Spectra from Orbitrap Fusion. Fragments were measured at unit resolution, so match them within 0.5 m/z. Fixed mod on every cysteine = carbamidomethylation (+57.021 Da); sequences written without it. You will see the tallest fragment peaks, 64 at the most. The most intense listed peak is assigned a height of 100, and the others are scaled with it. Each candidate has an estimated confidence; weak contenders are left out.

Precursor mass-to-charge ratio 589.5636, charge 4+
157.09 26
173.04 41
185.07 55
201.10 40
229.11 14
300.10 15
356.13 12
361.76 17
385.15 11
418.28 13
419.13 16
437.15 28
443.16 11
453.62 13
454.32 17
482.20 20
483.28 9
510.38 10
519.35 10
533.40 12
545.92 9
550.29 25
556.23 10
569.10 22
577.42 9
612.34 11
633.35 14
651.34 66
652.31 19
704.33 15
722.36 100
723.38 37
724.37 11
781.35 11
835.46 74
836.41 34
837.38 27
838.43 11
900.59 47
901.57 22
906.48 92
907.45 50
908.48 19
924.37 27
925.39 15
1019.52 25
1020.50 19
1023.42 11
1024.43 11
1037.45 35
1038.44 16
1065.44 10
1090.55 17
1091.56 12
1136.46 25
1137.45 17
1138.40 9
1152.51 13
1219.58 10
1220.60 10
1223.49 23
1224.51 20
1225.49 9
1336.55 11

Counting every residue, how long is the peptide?
Residue count: 22.

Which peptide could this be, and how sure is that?
#1 LSFAHPPSAEVEAIALATLHDR[Label:13C(6)15N(4)]: secure, 99%

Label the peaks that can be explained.
y1+ 185.07, y2+ 300.10, y3+ 437.15, y4+ 550.29, y5+ 651.34, y6+ 722.36, y6++ 361.76, y7+ 835.46, y7++ 418.28, y8+ 906.48, y9+ 1019.52, y10+ 1090.55, y10++ 545.92, y11+ 1219.58, y17++ 900.59, b2+ 201.10, b5+ 556.23, b10+ 1037.45, b10++ 519.35, b11+ 1136.46, b11++ 569.10, b13+ 1336.55, y6-H2O+ 704.33, a2+ 173.04, y9++ or b10-H2O++ 510.38, b12++ or y5-H2O+ 633.35, y5+ M+1 652.31, y6+ M+1 723.38, y7+ M+1 836.41, y8+ M+1 907.45, y9+ M+1 1020.50, b10+ M+1 1038.44, y10+ M+1 1091.56, b11+ M+1 1137.45